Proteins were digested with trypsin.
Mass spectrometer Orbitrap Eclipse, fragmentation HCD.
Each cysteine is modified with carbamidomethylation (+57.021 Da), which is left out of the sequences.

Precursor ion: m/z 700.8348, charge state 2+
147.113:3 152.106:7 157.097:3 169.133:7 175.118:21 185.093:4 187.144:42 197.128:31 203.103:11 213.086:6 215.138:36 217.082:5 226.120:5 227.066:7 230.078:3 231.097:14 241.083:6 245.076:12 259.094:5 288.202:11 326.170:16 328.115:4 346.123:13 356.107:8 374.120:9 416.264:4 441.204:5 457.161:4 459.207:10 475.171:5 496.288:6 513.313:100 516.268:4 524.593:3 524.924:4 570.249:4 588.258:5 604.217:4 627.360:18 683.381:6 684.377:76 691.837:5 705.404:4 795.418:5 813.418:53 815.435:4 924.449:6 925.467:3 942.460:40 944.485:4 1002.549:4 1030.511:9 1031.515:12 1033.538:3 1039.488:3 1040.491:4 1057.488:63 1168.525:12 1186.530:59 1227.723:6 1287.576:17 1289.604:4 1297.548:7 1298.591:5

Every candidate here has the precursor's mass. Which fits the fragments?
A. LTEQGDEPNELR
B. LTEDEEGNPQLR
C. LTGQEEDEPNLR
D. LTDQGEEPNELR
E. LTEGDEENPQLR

B, namely LTEDEEGNPQLR. Matches (b and y ions) = 6 for A, 13 for B, 5 for C, 5 for D and 9 for E.

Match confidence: 0.99
Fragment ions:
y1 +R 175.118
y2 +L 288.202
y3 +Q 416.264
y4 +P 513.313
y5 +N 627.360
y6 +G 684.377
y7 +E 813.418
y8 +E 942.460
y9 +D 1057.488
y10 +E 1186.530
y11 +T 1287.576
b2 +LT 215.138
b4 +ED 459.207
y4-NH3 496.288
y8-H2O 924.449
y10-H2O 1168.525
b2-H2O 197.128
b3-H2O 326.170
a2 187.144
internal TE-CO 203.103
internal TE-H2O 213.086
internal ED-CO 217.082
internal PQ 226.120
internal ED-H2O 227.066
internal TE 231.097
internal EE-H2O 241.083
internal ED 245.076
internal EE 259.094
internal TED-H2O 328.115
internal TED 346.123
internal EDE-H2O 356.107
internal EDE 374.120